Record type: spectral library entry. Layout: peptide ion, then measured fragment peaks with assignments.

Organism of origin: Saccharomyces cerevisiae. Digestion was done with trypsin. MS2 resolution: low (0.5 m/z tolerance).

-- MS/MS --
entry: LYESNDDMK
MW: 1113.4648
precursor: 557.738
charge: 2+
# mz	Abundance %	Annotation
1003.44	6
1002.43	24	y8 isotope
1001.42	51	y8
840.37	8
839.36	55	y7 isotope
838.36	100	y7
821.36	15	y7-NH3
780.39	10
710.32	30	y6 isotope
709.32	77	y6
702.37	7
691.30	6	y6-H2O
657.40	9
654.36	6
643.30	6
626.83	8
617.27	6
616.26	5
600.31	12
599.83	7
599.22	5
563.21	5
549.81	6
549.76	8
549.26	7
542.29	5
540.77	6
536.30	9
526.23	9
524.35	6
508.24	11	y4
505.27	10
501.23	12	y8++
500.76	7
494.27	5
494.20	6
492.23	7
477.26	5
472.27	5
464.27	8
463.77	5
435.74	6
428.24	5
428.17	7
410.16	5
407.27	9
398.25	7
397.14	7
384.72	9
376.17	5	y3-NH3
371.25	6
362.17	5
345.14	6
313.16	18
306.19	5
293.15	6
285.16	7
279.18	11
278.20	19	y2
277.20	9	b2
265.16	8
261.17	11	y2-NH3
249.20	26	a2
223.20	6
Confidence: 0.98

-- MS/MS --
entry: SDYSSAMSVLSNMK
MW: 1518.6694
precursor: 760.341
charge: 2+
# mz	Abundance %	Annotation
1154.58	22	y11
1070.57	13
1068.55	18	y10 isotope
1067.56	28	y10
982.53	17
980.54	13	y9
911.48	28
910.50	23
910.48	15
910.38	16
909.50	54	y8
779.46	34
779.44	24
779.35	13	y7 isotope
778.44	100	y7
752.40	16
751.87	19
742.37	34	b7
742.31	13
691.42	66	y6
689.38	16
679.80	20
660.39	12
659.85	63
659.36	13
659.34	17	y12++
650.84	16
646.32	13
646.29	16
611.27	69	b6
594.26	19
593.34	28
593.26	53
592.35	100	y5
577.30	12
576.25	14
575.33	16	y5-NH3
575.25	24
574.27	15
548.24	18
547.25	12
540.23	20	b5
529.27	12
527.27	14
494.23	22
482.28	24
480.27	16	y4 isotope
479.27	94	y4
478.23	19
454.21	37
453.20	15	b4
409.21	23
392.23	29	y3
366.17	78	b3
358.19	15
343.17	13
342.14	31
320.17	13
320.16	21
314.19	12
273.16	14
272.15	22
251.15	18
228.17	14
Confidence: 0.99

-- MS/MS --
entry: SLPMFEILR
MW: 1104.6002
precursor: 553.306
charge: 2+
# mz	Abundance %	Annotation
1150.57	2
908.53	4
906.53	15	y7 isotope
905.53	48	y7
896.76	3
813.46	2
810.48	5
809.48	7	y6 isotope
808.47	29	y6
808.45	3
795.89	1
791.47	5	y6-NH3
763.04	2
748.50	2
747.50	2
702.45	1
679.44	3
678.47	2
678.44	27	y5 isotope
677.43	60	y5
677.17	2
660.41	2	y5-NH3
659.42	2
634.37	1
633.31	2
618.33	1
602.40	2
549.27	2
547.31	1
531.37	6	y4 isotope
530.37	15	y4
526.27	2
505.25	9
505.21	2
498.38	2
494.73	2
479.27	1
454.79	8
454.52	1
454.29	10
453.79	48
453.59	1
453.29	100	y7++
437.23	1
429.29	2
415.18	3
408.20	5
401.33	5	y3
400.90	1
381.21	3
378.20	2
377.22	2
374.21	2
358.19	2
349.79	2
348.01	2
340.23	3
298.22	2	b3
289.25	2
279.16	2
271.22	2
270.19	2
263.15	2
235.15	3
Confidence: 0.99

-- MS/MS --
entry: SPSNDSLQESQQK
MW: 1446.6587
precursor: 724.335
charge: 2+
# mz	Abundance %	Annotation
1063.57	17	y9 isotope
1062.55	43	y9
941.42	17	b9-NH3
888.44	22
860.48	29	y7
829.40	55	b8
748.40	49	y6 isotope
747.40	100	y6
716.37	64
716.33	43
715.88	18
715.87	17
715.37	22	precursor-H2O++
714.87	19
707.81	22
706.85	26
706.33	17
702.36	27
701.35	27	b7
698.35	19
685.82	20
684.28	22	b7-NH3
681.86	31
681.36	25
681.35	26
680.86	63	y12++
675.36	33
672.34	27
666.83	24
666.34	17
665.32	17
663.35	16
663.31	24
655.85	23
633.83	17
632.34	20	y11++
625.66	17
619.34	40	y5
614.32	25
611.69	19
610.77	24
608.31	19
602.80	18
588.26	35	b6
581.31	17
577.78	21
567.28	23
554.25	21
553.82	19
527.25	17
518.79	23
514.27	17
501.23	42	b5
499.26	20
490.30	32	y4
414.20	53
403.27	24	y3
398.21	25
397.18	21
386.17	20	b4
369.18	20	b4-NH3
345.15	18
276.22	24
230.18	22
Confidence: 0.99